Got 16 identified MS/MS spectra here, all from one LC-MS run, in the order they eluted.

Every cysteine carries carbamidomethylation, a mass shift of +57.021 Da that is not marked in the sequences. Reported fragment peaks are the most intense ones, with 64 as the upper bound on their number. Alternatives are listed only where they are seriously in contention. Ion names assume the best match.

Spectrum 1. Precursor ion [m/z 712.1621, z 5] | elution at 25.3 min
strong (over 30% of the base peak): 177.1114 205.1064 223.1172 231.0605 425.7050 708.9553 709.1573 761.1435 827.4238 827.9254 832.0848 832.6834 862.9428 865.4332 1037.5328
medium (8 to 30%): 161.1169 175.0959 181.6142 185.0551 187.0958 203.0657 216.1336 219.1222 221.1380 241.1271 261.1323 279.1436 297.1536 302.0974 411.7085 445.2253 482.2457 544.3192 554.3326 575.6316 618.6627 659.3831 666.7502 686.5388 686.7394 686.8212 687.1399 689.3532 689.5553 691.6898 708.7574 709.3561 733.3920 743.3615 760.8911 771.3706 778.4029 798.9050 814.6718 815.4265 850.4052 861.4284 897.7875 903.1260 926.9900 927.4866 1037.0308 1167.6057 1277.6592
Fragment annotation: y5 at 544.3192 | y13(2+) at 733.3920 | y15(2+) +GM at 827.4238 | y16(2+) +A at 862.9428 | y16(3+) at 575.6316 | y17(2+) +K at 926.9900 | y19(2+) +GY at 1037.0308 | y19(3+) at 691.6898 | y21(3+) +FI at 778.4029 | y23(3+) +TC at 865.4332 | y24(3+) +L at 903.1260 | b2 +DD at 231.0605 | b3 +A at 302.0974 | b8 at 850.4052 | b8(2+) at 425.7050 | b9(2+) +L at 482.2457 | b14(2+) at 771.3706 | y2-H2O at 216.1336 | a2 at 203.0657 | prec-NH3(5+) at 708.7574 | prec-NH3(5+) 13C at 708.9553 | prec-NH3(5+) 13C2 at 709.1573 | prec-NH3(5+) 13C3 at 709.3561 | y15(2+) 13C at 827.9254 | y17(2+) 13C at 927.4866 | y19(2+) 13C at 1037.5328
Match: DDASKPVHLTCFIGYKAGMTHIVREADRPGSK
Probability correct: 0.90
Runners-up: none found
Mods: only the fixed ones; Theoretical neutral mass: 3555.7715 Da; Error: +0.7 ppm; Share of listed intensity explained: 50%

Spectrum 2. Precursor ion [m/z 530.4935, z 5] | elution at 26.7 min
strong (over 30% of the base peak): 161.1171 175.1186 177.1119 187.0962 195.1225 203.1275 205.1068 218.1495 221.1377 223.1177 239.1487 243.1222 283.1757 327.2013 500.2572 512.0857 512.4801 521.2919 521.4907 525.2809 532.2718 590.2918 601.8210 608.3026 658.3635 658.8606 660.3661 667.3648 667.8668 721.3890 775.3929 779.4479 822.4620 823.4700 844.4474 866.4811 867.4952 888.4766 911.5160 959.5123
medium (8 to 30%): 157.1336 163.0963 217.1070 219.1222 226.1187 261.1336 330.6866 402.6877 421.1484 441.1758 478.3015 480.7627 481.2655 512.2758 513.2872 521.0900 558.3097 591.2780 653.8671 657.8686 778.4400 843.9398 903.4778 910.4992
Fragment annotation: y2 +AK at 218.1495 | y5 +GQE at 532.2718 | y6 +K at 660.3661 | y6(2+) at 330.6866 | y7 +D at 775.3929 | y8 +L at 888.4766 | y9 +A at 959.5123 | y11(2+) +GV at 558.3097 | y12(2+) +S at 601.8210 | y13(2+) +I at 658.3635 | y16(2+) +SFH at 843.9398 | b5 at 608.3026 | b6 +I at 721.3890 | b11(2+) at 667.3648 | b5-H2O at 590.2918 | b5-NH3 at 591.2780 | internal KSFH at 500.2572 | y13(2+) 13C at 658.8606 | b11(2+) 13C at 667.8668 | y16(2+) 13C at 844.4474
Match: KYSQTIIKSFHISGVALDKGQEAK
Probability correct: 0.99
Runners-up: none found
Mods: none; Theoretical neutral mass: 2647.4334 Da; Error: -0.8 ppm; Share of listed intensity explained: 36%; Protein match: 39 kDa FK506-binding nuclear protein (Fkbp39, P54397); Protein positions: 14-37

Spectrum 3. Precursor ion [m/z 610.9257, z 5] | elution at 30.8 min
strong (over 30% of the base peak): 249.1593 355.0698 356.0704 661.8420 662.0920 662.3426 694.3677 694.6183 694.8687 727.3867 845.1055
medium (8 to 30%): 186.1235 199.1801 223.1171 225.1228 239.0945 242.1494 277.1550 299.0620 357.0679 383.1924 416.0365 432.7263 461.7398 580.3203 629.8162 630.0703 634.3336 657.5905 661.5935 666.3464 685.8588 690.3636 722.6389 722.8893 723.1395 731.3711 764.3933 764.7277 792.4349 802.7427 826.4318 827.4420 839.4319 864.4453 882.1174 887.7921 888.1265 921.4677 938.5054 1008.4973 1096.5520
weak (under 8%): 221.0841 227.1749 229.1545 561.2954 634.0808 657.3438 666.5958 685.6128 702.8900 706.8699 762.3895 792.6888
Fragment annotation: y4 at 580.3203 | y5 +F at 727.3867 | y6 +H at 864.4453 | y6(2+) at 432.7263 | y7 +G at 921.4677 | y8 +S at 1008.4973 | y9(2+) +L at 561.2954 | y18(2+) at 1096.5520 | y18(3+) at 731.3711 | y19(3+) +V at 764.3933 | y22(3+) +GGK at 845.1055 | y23(3+) +Q at 887.7921 | b2 +YL at 277.1550 | y11-NH3(2+) at 666.3464 | a2 at 249.1593 | y19(3+) 13C at 764.7277 | y23(3+) 13C at 888.1265
Match: YLLQGGKVAVVRCEELNLSGHFYRNK
Probability correct: 0.90
Runners-up: none found
Mods: only the fixed ones; Theoretical neutral mass: 3049.5920 Da; Error: +0.0 ppm; Share of listed intensity explained: 33%; Protein match: Large ribosomal subunit protein uL13 (RpL13A, Q9VNE9); Protein positions: 28-53

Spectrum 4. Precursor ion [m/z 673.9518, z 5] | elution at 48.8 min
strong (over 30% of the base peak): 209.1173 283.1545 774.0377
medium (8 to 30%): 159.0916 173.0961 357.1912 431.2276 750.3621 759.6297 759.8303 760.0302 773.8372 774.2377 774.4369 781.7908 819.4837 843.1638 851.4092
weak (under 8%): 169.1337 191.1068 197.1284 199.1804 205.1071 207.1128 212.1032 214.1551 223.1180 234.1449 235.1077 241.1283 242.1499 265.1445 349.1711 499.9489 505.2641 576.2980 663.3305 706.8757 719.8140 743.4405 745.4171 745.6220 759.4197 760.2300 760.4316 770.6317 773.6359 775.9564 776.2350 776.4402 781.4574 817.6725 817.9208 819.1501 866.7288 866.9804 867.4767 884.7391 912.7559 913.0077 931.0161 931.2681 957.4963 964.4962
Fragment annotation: y2 +SK at 234.1449 | y3 +D at 349.1711 | y5 +NL at 576.2980 | y6 +S at 663.3305 | y7 +S at 750.3621 | y8 +T at 851.4092 | y9 +L at 964.4962 | b2 +VP at 197.1284 | y4-NH3(2+) at 223.1180 | a2 at 169.1337 | W immonium at 159.0916
Match: VPNWFLNRQKDIIDGKYWQLTSSNLDSK
Probability correct: 0.90
Runners-up: none found
Mods: none; Theoretical neutral mass: 3364.7204 Da; Error: +0.7 ppm; Share of listed intensity explained: 14%

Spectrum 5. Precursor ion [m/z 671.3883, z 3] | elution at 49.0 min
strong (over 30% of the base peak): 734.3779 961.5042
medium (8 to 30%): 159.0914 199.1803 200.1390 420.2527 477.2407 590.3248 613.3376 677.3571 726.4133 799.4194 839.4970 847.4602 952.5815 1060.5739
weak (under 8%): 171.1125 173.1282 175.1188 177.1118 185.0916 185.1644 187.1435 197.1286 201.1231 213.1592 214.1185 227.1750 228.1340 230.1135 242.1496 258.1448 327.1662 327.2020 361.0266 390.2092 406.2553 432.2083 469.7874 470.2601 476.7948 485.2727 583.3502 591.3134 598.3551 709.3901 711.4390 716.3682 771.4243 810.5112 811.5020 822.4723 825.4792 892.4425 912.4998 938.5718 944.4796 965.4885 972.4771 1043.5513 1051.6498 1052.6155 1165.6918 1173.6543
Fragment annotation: y1 +R at 175.1188 | y4 +TGG at 390.2092 | y5 +S at 477.2407 | y6 +L at 590.3248 | y7 +S at 677.3571 | y8 +G at 734.3779 | y9 +I at 847.4602 | y10 +N at 961.5042 | y11 +V at 1060.5739 | y12 +L at 1173.6543 | b2 +LQ at 242.1496 | b6 at 726.4133 | b7 +L at 839.4970 | b7(2+) at 420.2527 | b8 +L at 952.5815 | b8(2+) at 476.7948 | b9 +V at 1051.6498 | b10 +N at 1165.6918 | b10(2+) at 583.3502 | y8-H2O at 716.3682 | y10-NH3 at 944.4796 | y11-NH3 at 1043.5513 | b3-NH3(2+) at 177.1118 | b6-NH3 at 709.3901 | b7-NH3 at 822.4723 | a7 at 811.5020 | internal IG at 171.1125 | internal SL-CO at 173.1282 | internal LV-CO at 185.1644 | internal IL-CO at 199.1803 | internal NI-CO at 200.1390 | internal SL at 201.1231 | internal LV at 213.1592 | internal VN at 214.1185 | internal IL at 227.1750 | internal NI at 228.1340 | internal IGS at 258.1448 | internal LVN at 327.2020 | internal NEIL at 470.2601 | internal KNEI at 485.2727
Match: LQKNEILLVNIGSLSTGGR
Probability correct: 0.99
Runners-up: none found
Mods: none; Theoretical neutral mass: 2011.1426 Da; Error: +0.2 ppm; Share of listed intensity explained: 79%; Protein match: Eukaryotic translation initiation factor 2 subunit 3 (eIF2gamma, Q24208); Protein positions: 397-415

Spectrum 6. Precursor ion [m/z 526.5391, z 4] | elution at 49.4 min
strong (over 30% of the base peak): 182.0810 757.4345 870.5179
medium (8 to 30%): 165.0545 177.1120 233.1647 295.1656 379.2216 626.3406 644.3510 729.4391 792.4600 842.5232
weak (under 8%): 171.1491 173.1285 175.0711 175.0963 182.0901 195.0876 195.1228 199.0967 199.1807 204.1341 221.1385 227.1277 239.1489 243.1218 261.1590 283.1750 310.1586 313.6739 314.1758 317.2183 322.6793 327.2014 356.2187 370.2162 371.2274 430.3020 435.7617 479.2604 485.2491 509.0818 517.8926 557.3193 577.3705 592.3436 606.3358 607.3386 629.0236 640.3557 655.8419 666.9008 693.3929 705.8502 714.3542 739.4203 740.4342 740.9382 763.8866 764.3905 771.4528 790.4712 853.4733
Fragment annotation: y2 +GK at 204.1341 | y3 +I at 317.2183 | y4 +I at 430.3020 | y5 +F at 577.3705 | y12(2+) at 666.9008 | y13(2+) +F at 740.4342 | b13(2+) at 714.3542 | b14(2+) +V at 763.8866 | a2 at 175.0711 | y13(2+) 13C at 740.9382 | b14(2+) 13C at 764.3905
Match: DSQGHVFATRLTNVFIIGK
Probability correct: 0.90
Runners-up: none found
Mods: none; Theoretical neutral mass: 2102.1273 Da; Error: +0.0 ppm; Share of listed intensity explained: 8%; Protein match: Small ribosomal subunit protein eS4 (RpS4, P41042); Protein positions: 212-230

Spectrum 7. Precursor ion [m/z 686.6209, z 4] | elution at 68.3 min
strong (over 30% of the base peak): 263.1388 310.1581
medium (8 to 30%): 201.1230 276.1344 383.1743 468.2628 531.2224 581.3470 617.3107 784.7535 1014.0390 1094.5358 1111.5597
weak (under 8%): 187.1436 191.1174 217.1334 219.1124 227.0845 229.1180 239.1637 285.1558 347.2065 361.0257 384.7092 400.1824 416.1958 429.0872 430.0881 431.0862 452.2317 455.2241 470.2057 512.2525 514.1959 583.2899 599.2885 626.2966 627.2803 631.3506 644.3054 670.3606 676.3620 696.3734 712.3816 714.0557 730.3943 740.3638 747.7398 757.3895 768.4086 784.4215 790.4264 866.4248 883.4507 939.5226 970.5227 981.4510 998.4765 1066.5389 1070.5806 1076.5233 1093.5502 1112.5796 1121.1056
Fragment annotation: y5 at 631.3506 | y6 +H at 768.4086 | y6(2+) at 384.7092 | y18(2+) at 970.5227 | y19(2+) +S at 1014.0390 | y19(3+) at 676.3620 | y20(2+) +I at 1070.5806 | y20(3+) at 714.0557 | y21(2+) +T at 1121.1056 | y21(3+) at 747.7398 | y22(3+) +Q at 790.4264 | b2 +AF at 219.1124 | b3 +G at 276.1344 | a2 at 191.1174
Match: AFGVQTISGTGALRVAADFLHTQLNR
Probability correct: 0.90
Runners-up: none found
Mods: none; Theoretical neutral mass: 2742.4565 Da; Error: -0.7 ppm; Share of listed intensity explained: 15%; Protein match: Aspartate aminotransferase, cytoplasmic (Got1, Q8IHB4); Protein positions: 130-155

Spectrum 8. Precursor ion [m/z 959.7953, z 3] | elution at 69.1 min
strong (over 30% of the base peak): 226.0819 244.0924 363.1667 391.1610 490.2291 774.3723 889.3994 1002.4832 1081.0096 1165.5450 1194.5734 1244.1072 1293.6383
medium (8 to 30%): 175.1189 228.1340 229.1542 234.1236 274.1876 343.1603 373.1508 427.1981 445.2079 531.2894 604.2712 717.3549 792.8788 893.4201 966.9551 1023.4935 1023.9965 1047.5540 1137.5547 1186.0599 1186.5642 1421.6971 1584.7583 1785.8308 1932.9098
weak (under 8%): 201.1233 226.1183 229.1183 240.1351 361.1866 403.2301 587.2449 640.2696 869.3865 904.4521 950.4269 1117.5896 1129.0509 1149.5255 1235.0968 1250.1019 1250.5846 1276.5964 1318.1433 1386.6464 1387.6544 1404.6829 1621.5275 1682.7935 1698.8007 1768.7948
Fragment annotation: y1 +R at 175.1189 | y2 +V at 274.1876 | y3 +E at 403.2301 | y4 +Q at 531.2894 | y6 +NE at 774.3723 | y7 +D at 889.3994 | y7(2+) at 445.2079 | y8 +I at 1002.4832 | y9 +Y at 1165.5450 | y10 +K at 1293.6383 | y11 +Q at 1421.6971 | y12(2+) +Y at 792.8788 | y13 +N at 1698.8007 | y14 +S at 1785.8308 | y14(2+) at 893.4201 | y15 +F at 1932.9098 | y15(2+) at 966.9551 | y16(2+) +I at 1023.4935 | y17(2+) +D at 1081.0096 | y18(2+) +L at 1137.5547 | y19(2+) +N at 1194.5734 | y20(2+) +V at 1244.1072 | b2 +[Acetyl]-SN at 244.0924 | b3 +F at 391.1610 | b4 +V at 490.2291 | b5 +N at 604.2712 | b6 +L at 717.3549 | y11-NH3 at 1404.6829 | y14-NH3 at 1768.7948 | y18-NH3(2+) at 1129.0509 | y19-NH3(2+) at 1186.0599 | y20-H2O(2+) at 1235.0968 | b2-H2O at 226.0819 | b3-H2O at 373.1508 | b5-NH3 at 587.2449 | a3 at 363.1667 | internal LD-CO at 201.1233 | internal NL at 228.1340 | internal LD at 229.1183 | internal NLD at 343.1603 | internal NFV at 361.1866 | y16(2+) 13C at 1023.9965 | y19-NH3(2+) 13C at 1186.5642
Match: [Acetyl]-SNFVNLDIFSNYQKYIDNEQEVR
Probability correct: 0.99
Runners-up: none found
Mods: acetylation on the N-terminus; Theoretical neutral mass: 2876.3617 Da; Error: +0.8 ppm; Share of listed intensity explained: 87%; Protein match: Translin (trsn, Q7JVK6); Protein positions: 2-24

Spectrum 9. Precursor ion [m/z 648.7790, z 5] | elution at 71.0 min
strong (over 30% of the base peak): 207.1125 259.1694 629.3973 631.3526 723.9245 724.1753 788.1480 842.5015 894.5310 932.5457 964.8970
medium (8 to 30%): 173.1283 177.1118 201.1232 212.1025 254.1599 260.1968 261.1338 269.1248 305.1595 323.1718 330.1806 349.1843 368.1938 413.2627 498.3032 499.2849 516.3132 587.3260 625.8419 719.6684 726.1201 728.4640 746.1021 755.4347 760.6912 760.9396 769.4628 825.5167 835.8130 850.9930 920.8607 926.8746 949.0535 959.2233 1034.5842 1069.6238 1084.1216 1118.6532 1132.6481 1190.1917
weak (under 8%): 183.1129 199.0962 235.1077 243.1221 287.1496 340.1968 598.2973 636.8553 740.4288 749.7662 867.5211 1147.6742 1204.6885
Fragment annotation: y2 +LK at 260.1968 | y4 +QQ at 516.3132 | y5 +L at 629.3973 | y6 +V at 728.4640 | y7 +P at 825.5167 | y7(2+) at 413.2627 | y18(3+) at 726.1201 | y19(3+) +W at 788.1480 | y20(3+) +Y at 842.5015 | y22(3+) +GV at 894.5310 | y23(3+) +N at 932.5457 | y24(3+) +P at 964.8970 | b2 +LS at 201.1232 | y4-H2O at 498.3032 | y4-NH3 at 499.2849 | b2-H2O at 183.1129 | b3-H2O at 330.1806 | b6-H2O at 598.2973 | a2 at 173.1283 | internal SF-CO at 207.1125 | internal PN at 212.1025 | internal SF at 235.1077 | internal PNG at 269.1248 | internal PNGV at 368.1938
Match: LSFPNGVYWELLSERRLKILPVLQQLK
Probability correct: 0.90
Runners-up: none found
Mods: none; Theoretical neutral mass: 3238.8594 Da; Error: -0.2 ppm; Share of listed intensity explained: 49%; Protein match: LD30155p (lost, Q9VN21); Protein positions: 242-268

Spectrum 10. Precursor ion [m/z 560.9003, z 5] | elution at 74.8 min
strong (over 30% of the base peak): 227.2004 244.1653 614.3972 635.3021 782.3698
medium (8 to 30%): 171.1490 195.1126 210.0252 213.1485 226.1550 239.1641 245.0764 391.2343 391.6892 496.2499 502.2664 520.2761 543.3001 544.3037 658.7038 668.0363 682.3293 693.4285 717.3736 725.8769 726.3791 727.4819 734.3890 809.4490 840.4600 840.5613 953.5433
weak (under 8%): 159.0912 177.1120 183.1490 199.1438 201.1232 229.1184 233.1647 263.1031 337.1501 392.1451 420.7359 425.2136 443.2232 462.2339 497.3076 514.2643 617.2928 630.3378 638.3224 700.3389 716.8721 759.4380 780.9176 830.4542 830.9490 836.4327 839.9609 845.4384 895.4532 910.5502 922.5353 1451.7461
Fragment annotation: y2 +PK at 244.1653 | y3 +F at 391.2343 | y4 +E at 520.2761 | y5 +D at 635.3021 | y6 +F at 782.3698 | y6(2+) at 391.6892 | y7 +L at 895.4532 | b4 at 443.2232 | b5 +A at 514.2643 | b6 +W at 700.3389 | b12(2+) at 725.8769 | y2-H2O at 226.1550 | y4-H2O at 502.2664 | y5-H2O at 617.2928 | b4-H2O at 425.2136 | b5-H2O at 496.2499 | b6-H2O at 682.3293 | b12-H2O(2+) at 716.8721 | b13-H2O(2+) at 780.9176 | b14-H2O(2+) at 830.4542 | b14-NH3(2+) at 830.9490 | internal VV-CO at 171.1490 | internal VV at 199.1438 | internal VE-CO at 201.1232 | internal VE at 229.1184 | internal DE at 245.0764 | internal FD at 263.1031 | internal FDE at 392.1451 | W immonium at 159.0912 | b12-H2O(2+) 13C at 717.3736 | b12(2+) 13C at 726.3791
Match: ENKAAWKAQYFIKVVELFDEFPK
Probability correct: 0.90
Runners-up: none found
Mods: none; Theoretical neutral mass: 2799.4636 Da; Error: +0.5 ppm; Share of listed intensity explained: 55%; Protein match: Large ribosomal subunit protein uL10 (RpLP0, P19889); Protein positions: 4-26
Apparently also in the isolation window: SAKPIPVM[Oxidation]ILGVLIGR [z=3] - b5 at 497.3076 | y6 at 614.3972 | b7 at 693.4285 | y7 at 727.4819 | b8 at 840.4600 | y8 at 840.5613 | b9 at 953.5433

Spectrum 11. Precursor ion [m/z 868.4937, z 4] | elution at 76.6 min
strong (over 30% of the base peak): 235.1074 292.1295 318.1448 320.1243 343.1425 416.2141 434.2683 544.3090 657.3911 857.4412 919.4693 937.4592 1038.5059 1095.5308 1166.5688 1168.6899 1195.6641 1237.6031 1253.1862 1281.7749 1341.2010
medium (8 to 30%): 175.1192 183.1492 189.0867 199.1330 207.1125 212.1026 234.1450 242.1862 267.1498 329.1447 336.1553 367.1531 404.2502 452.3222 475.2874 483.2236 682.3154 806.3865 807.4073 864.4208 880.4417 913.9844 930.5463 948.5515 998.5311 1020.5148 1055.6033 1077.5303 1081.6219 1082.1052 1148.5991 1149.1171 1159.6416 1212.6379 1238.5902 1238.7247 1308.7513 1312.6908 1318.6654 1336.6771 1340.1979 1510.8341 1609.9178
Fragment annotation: y4 at 416.2141 | y5 +K at 544.3090 | y6 +L at 657.3911 | y8(2+) +PI at 434.2683 | y10 +DV at 1081.6219 | y11 +N at 1195.6641 | y12 +I at 1308.7513 | y23(2+) at 1238.7247 | y26(3+) +LSI at 930.5463 | b2 +TS at 189.0867 | b3 +F at 336.1553 | b4 +F at 483.2236 | b6 +QA at 682.3154 | b20(2+) at 1082.1052 | b23(2+) +IND at 1253.1862 | y9-NH3(2+) at 475.2874 | b3-H2O at 318.1448 | b8-H2O at 864.4208 | internal NDV at 329.1447 | internal PILK at 452.3222
Match: TSFFQALSIPTKISKGTIEIINDVPILKPGDK
Probability correct: 0.90
Runners-up: none found
Mods: none; Theoretical neutral mass: 3469.9436 Da; Error: +0.6 ppm; Share of listed intensity explained: 33%; Protein match: Large ribosomal subunit protein uL10 (RpLP0, P19889); Protein positions: 135-166

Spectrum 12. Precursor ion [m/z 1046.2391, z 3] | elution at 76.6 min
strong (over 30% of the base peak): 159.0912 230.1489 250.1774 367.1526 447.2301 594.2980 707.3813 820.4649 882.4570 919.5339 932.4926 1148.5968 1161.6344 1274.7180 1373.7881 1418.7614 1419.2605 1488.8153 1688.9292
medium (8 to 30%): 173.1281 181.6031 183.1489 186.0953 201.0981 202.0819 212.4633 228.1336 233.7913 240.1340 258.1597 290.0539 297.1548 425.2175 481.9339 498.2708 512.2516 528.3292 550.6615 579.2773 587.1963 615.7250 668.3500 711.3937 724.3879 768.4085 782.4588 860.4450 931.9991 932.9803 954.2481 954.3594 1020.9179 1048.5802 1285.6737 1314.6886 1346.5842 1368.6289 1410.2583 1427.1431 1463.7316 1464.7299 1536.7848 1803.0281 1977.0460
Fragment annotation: y5 at 447.2301 | y6 +F at 594.2980 | y7 +L at 707.3813 | y8 +I at 820.4649 | y9 +V at 919.5339 | y11 +NQ at 1161.6344 | y12 +I at 1274.7180 | y13 +V at 1373.7881 | y14 +D at 1488.8153 | y16 +SL at 1688.9292 | y27(2+) at 1418.7614 | b13(2+) at 668.3500 | b15(2+) +LS at 768.4085 | b17(2+) +LD at 882.4570 | b18(2+) +V at 931.9991 | y27-NH3(2+) at 1410.2583 | internal IN at 228.1336 | internal TK at 230.1489 | b18(2+) 13C at 932.4926 | y27(2+) 13C at 1419.2605
Match: ATKPLEEALASSHLSLDVINQVILFGGGTR
Probability correct: 0.90
Runners-up: none found
Mods: none; Theoretical neutral mass: 3135.6928 Da; Error: +0.8 ppm; Share of listed intensity explained: 50%

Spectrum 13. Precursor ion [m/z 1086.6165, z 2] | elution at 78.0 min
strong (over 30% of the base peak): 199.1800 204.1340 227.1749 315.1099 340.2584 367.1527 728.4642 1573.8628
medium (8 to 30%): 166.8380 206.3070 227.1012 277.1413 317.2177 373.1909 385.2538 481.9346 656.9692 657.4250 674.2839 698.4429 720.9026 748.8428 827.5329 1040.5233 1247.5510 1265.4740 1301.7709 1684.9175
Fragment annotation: y2 +GK at 204.1340 | y3 +I at 317.2177 | y6 +LNL at 657.4250 | y7 +A at 728.4642 | y8 +V at 827.5329 | y17 at 1573.8628 | b2 +IL at 227.1749 | b3 +L at 340.2584 | a2 at 199.1800 | internal LMQ at 373.1909
Match: ILLMQGGGTGQFAAVALNLIGK
Probability correct: 0.90
Runners-up: none found
Mods: none; Theoretical neutral mass: 2171.2136 Da; Error: +2.2 ppm; Share of listed intensity explained: 53%; Protein match: Phosphoserine aminotransferase (Psat, Q9VAN0); Protein positions: 67-88

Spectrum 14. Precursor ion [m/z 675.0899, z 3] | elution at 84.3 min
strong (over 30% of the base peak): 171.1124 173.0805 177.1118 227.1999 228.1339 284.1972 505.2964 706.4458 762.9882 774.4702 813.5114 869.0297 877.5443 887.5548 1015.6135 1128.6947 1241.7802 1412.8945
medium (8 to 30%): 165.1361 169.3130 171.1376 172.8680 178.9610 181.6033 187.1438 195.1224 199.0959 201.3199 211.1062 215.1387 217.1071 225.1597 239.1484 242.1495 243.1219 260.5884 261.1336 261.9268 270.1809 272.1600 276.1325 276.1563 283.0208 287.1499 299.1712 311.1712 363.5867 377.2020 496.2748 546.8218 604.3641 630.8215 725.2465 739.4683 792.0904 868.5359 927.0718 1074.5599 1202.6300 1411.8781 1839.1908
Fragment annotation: y2 +EK at 276.1563 | y3 +T at 377.2020 | y4 +K at 505.2964 | y5 +V at 604.3641 | y7 +VA at 774.4702 | y8 +L at 887.5548 | y9 +Q at 1015.6135 | y10 +L at 1128.6947 | y11 +L at 1241.7802 | y13 +GL at 1411.8781 | y13(2+) at 706.4458 | y14(2+) +L at 762.9882 | y15(2+) +T at 813.5114 | y16(2+) +Q at 877.5443 | y17(2+) +V at 927.0718 | b2 +VA at 171.1124 | b3 +V at 270.1809 | y16-H2O(2+) at 868.5359 | y16-NH3(2+) at 869.0297 | internal TL-CO at 187.1438 | internal TL at 215.1387 | internal VQ at 228.1339 | internal LQ at 242.1495 | internal TLG at 272.1600 | internal LGL at 284.1972 | internal AVQ at 299.1712
Match: VAVQTLGLLLQLVAVKTEK
Probability correct: 0.99
Runners-up: none found
Mods: none; Theoretical neutral mass: 2022.2453 Da; Error: +1.3 ppm; Share of listed intensity explained: 61%; Protein match: Nucleolar complex protein 1 (Noc1, Q9VTE6); Protein positions: 581-599

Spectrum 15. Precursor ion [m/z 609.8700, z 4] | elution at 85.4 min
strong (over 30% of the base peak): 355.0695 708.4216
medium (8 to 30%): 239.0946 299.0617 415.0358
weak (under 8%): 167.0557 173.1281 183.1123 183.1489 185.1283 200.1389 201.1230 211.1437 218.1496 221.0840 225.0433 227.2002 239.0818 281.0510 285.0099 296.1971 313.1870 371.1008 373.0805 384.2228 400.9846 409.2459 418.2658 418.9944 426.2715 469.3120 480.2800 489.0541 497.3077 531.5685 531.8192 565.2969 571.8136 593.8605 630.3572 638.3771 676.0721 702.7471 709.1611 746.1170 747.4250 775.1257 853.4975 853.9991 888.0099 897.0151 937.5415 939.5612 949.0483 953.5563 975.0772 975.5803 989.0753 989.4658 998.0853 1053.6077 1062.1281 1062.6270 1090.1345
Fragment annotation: y2 +AK at 218.1496 | y4 +SL at 418.2658 | y7 +ISE at 747.4250 | y11(2+) at 593.8605 | y17(3+) at 638.3771 | y18(3+) +I at 676.0721 | y19(2+) +P at 1062.1281 | y19(3+) at 708.4216 | y19(4+) at 531.5685 | y20(3+) +I at 746.1170 | y21(3+) +S at 775.1257 | b2 +LS at 201.1230 | b19(2+) at 1053.6077 | b19(3+) at 702.7471 | y2-H2O at 200.1389 | b2-H2O at 183.1123 | b3-H2O at 296.1971 | a2 at 173.1281 | y19(4+) 13C at 531.8192 | y19(2+) 13C at 1062.6270
Match: LSIPITVRQLEAVIRISESLAK
Probability correct: 0.90
Runners-up: none found
Mods: none; Theoretical neutral mass: 2435.4475 Da; Error: +1.4 ppm; Share of listed intensity explained: 34%; Protein match: DNA replication licensing factor Mcm5 (Mcm5, Q9VGW6); Protein positions: 603-624

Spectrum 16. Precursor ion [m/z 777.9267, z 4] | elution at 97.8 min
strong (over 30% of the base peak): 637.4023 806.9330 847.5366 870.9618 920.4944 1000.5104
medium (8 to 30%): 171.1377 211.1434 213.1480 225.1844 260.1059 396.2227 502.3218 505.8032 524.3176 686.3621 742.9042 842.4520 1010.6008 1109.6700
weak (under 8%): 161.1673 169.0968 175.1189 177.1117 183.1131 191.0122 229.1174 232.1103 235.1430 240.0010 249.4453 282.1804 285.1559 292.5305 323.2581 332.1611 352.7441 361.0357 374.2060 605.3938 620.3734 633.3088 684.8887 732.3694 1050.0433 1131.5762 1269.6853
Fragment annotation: y1 +R at 175.1189 | y12(2+) at 686.3621 | y13(2+) +I at 742.9042 | y15(2+) +GA at 806.9330 | y16(2+) +A at 842.4520 | y17(2+) +G at 870.9618 | y18(2+) +V at 920.4944 | y19(2+) +C at 1000.5104 | y20(2+) +V at 1050.0433 | y21(2+) +Y at 1131.5762 | b5 at 524.3176 | b6 +I at 637.4023 | b8 +PL at 847.5366 | b9 +Y at 1010.6008 | b9(2+) at 505.8032 | b10 +V at 1109.6700 | b12(2+) +CV at 684.8887 | b6-NH3 at 620.3734 | internal PA at 169.0968 | internal IP at 211.1434 | internal VC-CO at 232.1103 | internal VC at 260.1059 | internal PAL at 282.1804 | internal VGAG at 285.1559 | internal PLY at 374.2060 | internal NPAL at 396.2227 | internal PLYVC at 633.3088 | internal PLYVCV at 732.3694
Match: KNPALIPLYVCVGAGAIGAVYYMARLATR
Probability correct: 0.90
Runners-up: none found
Mods: only the fixed ones; Theoretical neutral mass: 3107.6776 Da; Error: +0.0 ppm; Share of listed intensity explained: 78%; Protein match: GEO09626p1 (ND-MLRQ, Q8SYJ2); Protein positions: 11-39

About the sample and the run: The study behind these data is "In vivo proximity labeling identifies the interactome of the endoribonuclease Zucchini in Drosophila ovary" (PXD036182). This sample is of Drosophila melanogaster origin. The sample: material: ovary; extract: streptavidin-enriched biotinylated peptides. Proteins were proteolysed with trypsin. The instrument was Orbitrap Eclipse, and the fragmentation method was HCD.